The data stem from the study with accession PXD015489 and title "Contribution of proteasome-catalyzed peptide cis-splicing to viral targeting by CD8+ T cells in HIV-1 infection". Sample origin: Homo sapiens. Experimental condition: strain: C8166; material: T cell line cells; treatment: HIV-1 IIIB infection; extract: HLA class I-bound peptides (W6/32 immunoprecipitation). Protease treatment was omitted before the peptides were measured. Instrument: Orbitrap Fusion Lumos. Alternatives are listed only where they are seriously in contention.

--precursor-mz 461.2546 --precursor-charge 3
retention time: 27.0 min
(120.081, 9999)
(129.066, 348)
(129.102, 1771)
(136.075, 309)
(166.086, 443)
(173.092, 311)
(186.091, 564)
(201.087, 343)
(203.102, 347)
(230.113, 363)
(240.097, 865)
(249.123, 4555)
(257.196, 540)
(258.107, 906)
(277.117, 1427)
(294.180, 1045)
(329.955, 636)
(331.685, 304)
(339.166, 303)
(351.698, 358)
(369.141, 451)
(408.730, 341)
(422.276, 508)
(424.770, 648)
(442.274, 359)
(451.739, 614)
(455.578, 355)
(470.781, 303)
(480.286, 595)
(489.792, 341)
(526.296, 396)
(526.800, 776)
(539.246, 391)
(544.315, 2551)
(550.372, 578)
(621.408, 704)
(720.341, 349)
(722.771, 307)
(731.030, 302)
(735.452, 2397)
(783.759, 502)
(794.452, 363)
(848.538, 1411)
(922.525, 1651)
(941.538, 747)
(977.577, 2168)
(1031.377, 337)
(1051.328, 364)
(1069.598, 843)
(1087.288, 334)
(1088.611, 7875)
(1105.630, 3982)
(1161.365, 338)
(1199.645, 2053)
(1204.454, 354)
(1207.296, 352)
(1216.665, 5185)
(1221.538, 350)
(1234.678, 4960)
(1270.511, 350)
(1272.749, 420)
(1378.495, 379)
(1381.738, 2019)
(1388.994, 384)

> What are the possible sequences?
FEQEINAKKKF
Reliability: almost certain

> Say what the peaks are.
120.081 is imm. F | 166.086 is y1 | 230.113 is internal EQ-CO | 240.097 is internal EQ-H2O | 249.123 is a2 | 257.196 is internal KK | 258.107 is internal EQ | 277.117 is b2 | 294.180 is y2 | 422.276 is y3 | 424.770 is y7²⁺ | 442.274 is internal NAKK | 455.578 is p-NH3³⁺ | 480.286 is y8-H2O²⁺ | 544.315 is y9-H2O²⁺ | 550.372 is y4 | 621.408 is y5 | 735.452 is y6 | 848.538 is y7 | 977.577 is y8 | 1088.611 is y9-NH3 | 1105.630 is y9 | 1199.645 is b10-NH3 | 1216.665 is b10 | 1234.678 is y10 | 1381.738 is p

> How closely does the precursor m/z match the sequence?
That is an error of +1.3 ppm, since the calculated m/z is 461.2540.

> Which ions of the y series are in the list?
y1, y2, y3, y4, y5, y6, y7, y8, y9 and y10.

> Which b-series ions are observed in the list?
b2 and b10.

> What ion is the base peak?
m/z 120.081 is due to imm. F, that is, the immonium ion of phenylalanine.